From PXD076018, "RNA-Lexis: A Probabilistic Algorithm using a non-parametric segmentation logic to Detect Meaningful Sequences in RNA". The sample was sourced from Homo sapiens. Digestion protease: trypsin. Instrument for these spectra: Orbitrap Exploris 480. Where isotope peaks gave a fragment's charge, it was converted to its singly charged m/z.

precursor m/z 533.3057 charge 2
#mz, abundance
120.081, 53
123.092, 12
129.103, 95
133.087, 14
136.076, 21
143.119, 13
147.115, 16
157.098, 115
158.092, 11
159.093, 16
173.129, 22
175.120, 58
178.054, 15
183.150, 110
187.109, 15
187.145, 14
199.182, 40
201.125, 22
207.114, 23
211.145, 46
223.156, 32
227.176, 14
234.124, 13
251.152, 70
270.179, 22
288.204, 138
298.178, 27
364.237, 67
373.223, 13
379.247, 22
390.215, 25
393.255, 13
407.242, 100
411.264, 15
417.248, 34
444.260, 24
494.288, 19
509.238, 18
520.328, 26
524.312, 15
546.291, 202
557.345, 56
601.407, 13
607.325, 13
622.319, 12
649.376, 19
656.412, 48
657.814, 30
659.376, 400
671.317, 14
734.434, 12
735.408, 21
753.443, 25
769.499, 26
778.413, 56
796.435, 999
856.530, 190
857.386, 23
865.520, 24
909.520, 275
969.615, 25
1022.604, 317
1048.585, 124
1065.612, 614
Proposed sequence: (carb)-LLHIEELR
Chance of being right: 0.85
Also possible: another sequence or form (0.15)
Modifications: carbamylation on the N-terminus
Monoisotopic mass: 1064.5978 Da
Precursor error: -0.9 ppm
Bonds covered: 7 of 7
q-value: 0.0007
From protein: RNA transcription, translation and transport factor protein (RTRAF, Q9Y224)
Taxon: Homo sapiens
Order not fixed by the main ion series: none
Fragment assignments:
a1 129.103
b1 157.098
y1-17 158.092
y1 175.120
int. LH-28 223.156
int. LH 251.152
b2 270.179
y2 288.204
int. LHI 364.237
a3 379.247
b3 407.242
y3 417.248
int. HIEE 509.238
b4 520.328
y4 546.291
b5 649.376
y5 659.376
b6 778.413
y6 796.435
y7 909.520
prec 1065.612